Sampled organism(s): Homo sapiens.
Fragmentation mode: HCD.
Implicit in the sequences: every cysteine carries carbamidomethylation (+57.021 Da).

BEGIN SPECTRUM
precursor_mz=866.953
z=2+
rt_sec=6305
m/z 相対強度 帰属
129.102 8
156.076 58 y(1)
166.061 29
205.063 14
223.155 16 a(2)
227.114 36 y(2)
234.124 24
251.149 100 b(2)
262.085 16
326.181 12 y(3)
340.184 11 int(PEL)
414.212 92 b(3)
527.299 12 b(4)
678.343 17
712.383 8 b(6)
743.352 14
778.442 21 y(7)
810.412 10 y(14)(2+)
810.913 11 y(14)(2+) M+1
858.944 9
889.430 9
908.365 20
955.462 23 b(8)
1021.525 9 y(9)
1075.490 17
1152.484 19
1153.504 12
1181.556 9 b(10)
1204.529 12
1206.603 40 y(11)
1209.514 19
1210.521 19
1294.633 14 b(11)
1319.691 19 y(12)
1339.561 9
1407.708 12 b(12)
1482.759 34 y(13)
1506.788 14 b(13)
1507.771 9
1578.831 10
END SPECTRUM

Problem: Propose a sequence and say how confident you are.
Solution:
* IHYIGQNEPELLVAH (confidence 99%)

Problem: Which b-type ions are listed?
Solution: b2, b3, b4, b6, b8, b10, b11, b12 and b13.

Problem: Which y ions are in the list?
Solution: y1, y2, y3, y7, y9, y11, y12, y13 and y14.